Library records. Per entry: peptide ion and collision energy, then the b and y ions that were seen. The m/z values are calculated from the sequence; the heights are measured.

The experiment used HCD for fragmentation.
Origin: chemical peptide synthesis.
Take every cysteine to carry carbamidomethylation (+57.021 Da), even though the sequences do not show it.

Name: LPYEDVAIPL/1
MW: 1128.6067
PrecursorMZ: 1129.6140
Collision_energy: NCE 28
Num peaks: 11
211.144 18 b(2)
229.155 44 y(2)
342.239 11 y(3)
374.207 24 b(3)
503.250 60 b(4)
618.277 135 b(5)
717.345 170 b(6)
788.383 999 b(7)
901.467 384 b(8)
998.519 5 b(9)
1016.530 2 y(9)

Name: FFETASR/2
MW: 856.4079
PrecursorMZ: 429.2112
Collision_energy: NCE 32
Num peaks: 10
175.119 99 y(1)
217.622 2 y(4)++
262.151 38 y(2)
295.144 84 b(2)
333.188 88 y(3)
355.677 5 y(6)++
424.187 5 b(3)
434.236 455 y(4)
563.278 999 y(5)
710.347 351 y(6)

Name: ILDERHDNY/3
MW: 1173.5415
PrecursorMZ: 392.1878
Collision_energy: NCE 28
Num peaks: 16
182.081 135 y(1)
227.175 67 b(2)
296.124 70 y(2)
342.202 18 b(3)
352.659 13 y(5)++
382.706 8 b(6)++
411.151 11 y(3)
417.180 207 y(6)++
440.220 57 b(7)++
474.694 358 y(7)++
497.241 62 b(8)++
531.236 999 y(8)++
548.210 25 y(4)
704.311 38 y(5)
833.354 66 y(6)
948.381 101 y(7)

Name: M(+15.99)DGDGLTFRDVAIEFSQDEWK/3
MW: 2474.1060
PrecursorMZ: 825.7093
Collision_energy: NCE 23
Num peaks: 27
147.113 260 y(1)
263.070 402 b(2)
333.192 174 y(2)
435.118 219 b(4)
470.214 167 y(7)++
562.737 235 b(10)++
591.277 257 y(9)++
612.272 347 b(11)++
647.790 752 b(12)++
704.332 529 b(13)++
768.854 633 b(14)++
792.352 601 y(6)
842.388 166 b(15)++
885.428 319 y(14)++
885.904 185 b(16)++
935.952 615 y(15)++
939.421 883 y(7)
1021.005 935 y(17)++
1068.463 882 y(8)
1078.518 222 y(18)++
1107.029 999 y(19)++
1164.543 280 y(20)++
1165.008 277 b(20)++
1181.547 447 y(9)
1252.584 389 y(10)
1294.573 315 b(12)
1407.657 229 b(13)

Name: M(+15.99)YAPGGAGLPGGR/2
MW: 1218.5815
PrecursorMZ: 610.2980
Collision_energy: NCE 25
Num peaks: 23
175.119 3 y(1)
232.140 2 y(2)
289.162 6 y(3)
311.106 387 b(2)
382.143 623 b(3)
386.215 131 y(4)
419.730 135 y(10)++
455.249 112 y(11)++
479.196 4 b(4)
499.299 7 y(5)
536.217 5 b(5)
556.320 36 y(6)
593.239 4 b(6)
627.357 13 y(7)
664.276 14 b(7)
684.379 20 y(8)
721.297 5 b(8)
741.400 33 y(9)
834.381 46 b(9)
838.453 999 y(10)
909.490 107 y(11)
931.434 3 b(10)
1072.553 24 y(12)

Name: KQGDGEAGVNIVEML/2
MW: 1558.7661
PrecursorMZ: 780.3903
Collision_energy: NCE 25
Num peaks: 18
132.102 236 y(1)
263.142 573 y(2)
392.185 170 y(3)
478.725 192 b(10)++
491.253 126 y(4)
535.267 571 b(11)++
584.801 329 b(12)++
604.337 36 y(5)
615.273 90 b(6)
649.323 999 b(13)++
718.380 38 y(6)
817.449 621 y(7)
842.400 222 b(9)
956.443 186 b(10)
1069.527 386 b(11)
1168.596 449 b(12)
1297.638 285 b(13)
1428.679 30 b(14)

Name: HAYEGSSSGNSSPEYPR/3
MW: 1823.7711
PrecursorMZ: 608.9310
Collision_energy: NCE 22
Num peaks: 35
175.119 9 y(1)
209.103 49 b(2)
272.172 164 y(2)
323.135 13 b(6)++
331.169 496 y(5)++
372.167 14 b(3)
374.685 114 y(6)++
410.167 17 b(8)++
418.201 33 y(7)++
435.235 67 y(3)
438.678 13 b(9)++
475.222 30 y(8)++
495.699 97 b(10)++
501.209 29 b(4)
503.733 22 y(9)++
539.215 343 b(11)++
558.231 34 b(5)
564.278 42 y(4)
582.731 43 b(12)++
645.263 97 b(6)
661.330 999 y(5)
695.779 16 b(14)++
732.295 104 b(7)
748.362 254 y(6)
777.311 26 b(15)++
819.327 80 b(8)
835.394 139 y(7)
876.348 97 b(9)
949.437 64 y(8)
990.391 91 b(10)
1006.459 37 y(9)
1077.423 40 b(11)
1093.491 15 y(10)
1164.455 109 b(12)
1390.551 9 b(14)

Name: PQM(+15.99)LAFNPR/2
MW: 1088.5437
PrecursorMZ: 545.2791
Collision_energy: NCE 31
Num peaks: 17
175.119 70 y(1)
226.119 999 b(2)
272.172 260 y(2)
359.206 16 y(6)++
373.154 389 b(3)
386.215 200 y(3)
432.723 35 y(7)++
486.238 146 b(4)
496.753 190 y(8)++
533.283 452 y(4)
557.275 75 b(5)
604.320 578 y(5)
704.344 33 b(6)
717.404 595 y(6)
818.387 42 b(7)
864.440 746 y(7)
992.498 145 y(8)

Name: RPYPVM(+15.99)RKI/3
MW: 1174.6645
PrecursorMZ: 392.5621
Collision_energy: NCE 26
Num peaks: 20
132.102 34 y(1)
209.116 3 b(3)++
254.161 246 b(2)
257.642 158 b(4)++
260.197 9 y(2)
282.170 14 y(4)++
307.176 10 b(5)++
331.705 6 y(5)++
380.231 134 y(6)++
416.298 46 y(3)
417.224 999 b(3)
458.745 17 b(7)++
461.763 38 y(7)++
510.289 32 y(8)++
514.277 22 b(4)
522.792 126 b(8)++
563.333 342 y(4)
613.346 40 b(5)
662.402 93 y(5)
759.455 69 y(6)

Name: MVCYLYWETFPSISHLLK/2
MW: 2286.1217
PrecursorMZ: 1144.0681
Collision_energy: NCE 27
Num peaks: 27
147.113 31 y(1)
231.116 77 b(2)
260.197 48 y(2)
373.281 50 y(3)
391.147 495 b(3)
510.340 115 y(4)
554.210 322 b(4)
597.372 271 y(5)
667.294 315 b(5)
710.456 47 y(6)
729.393 14 y(12)++
797.488 72 y(7)
830.358 243 b(6)
867.467 26 y(14)++
894.541 999 y(8)
948.998 37 y(15)++
1016.437 141 b(7)
1029.014 78 y(16)++
1041.609 373 y(9)
1142.657 496 y(10)
1145.479 77 b(8)
1246.527 52 b(9)
1271.699 649 y(11)
1457.779 847 y(12)
1620.842 675 y(13)
1733.926 170 y(14)
1896.990 45 y(15)

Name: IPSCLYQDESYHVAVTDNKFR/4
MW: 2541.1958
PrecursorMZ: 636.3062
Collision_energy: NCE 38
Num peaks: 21
175.119 999 y(1)
211.144 336 b(2)
282.666 237 y(4)++
298.176 110 b(3)
322.187 497 y(2)
390.704 88 y(6)++
450.282 165 y(3)
458.207 553 b(4)
564.325 565 y(4)
571.291 251 b(5)
593.820 111 y(10)++
675.352 126 y(11)++
679.352 308 y(5)
780.400 601 y(6)
783.389 125 y(13)++
840.902 168 y(14)++
879.468 369 y(7)
904.932 93 y(15)++
950.505 956 y(8)
1049.574 468 y(9)
1186.633 195 y(10)

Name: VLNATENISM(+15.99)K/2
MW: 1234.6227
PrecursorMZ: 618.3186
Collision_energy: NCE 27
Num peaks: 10
147.113 178 y(1)
213.160 519 b(2)
327.203 270 b(3)
381.180 240 y(3)
512.242 157 y(9)++
608.307 115 y(5)
737.350 202 y(6)
838.398 451 y(7)
909.435 254 y(8)
1023.478 999 y(9)

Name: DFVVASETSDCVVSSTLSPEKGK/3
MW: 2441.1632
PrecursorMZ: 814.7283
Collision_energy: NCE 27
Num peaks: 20
147.113 40 y(1)
204.134 49 y(2)
263.103 923 b(2)
362.171 839 b(3)
461.239 178 b(4)
532.277 78 b(5)
558.325 142 y(5)
645.357 122 y(6)
753.877 62 y(14)++
797.393 111 y(15)++
847.917 271 y(16)++
912.438 175 y(17)++
946.520 56 y(9)
955.954 671 y(18)++
991.473 999 y(19)++
1033.552 139 y(10)
1041.007 854 y(20)++
1090.541 135 y(21)++
1132.621 89 y(11)
1231.689 51 y(12)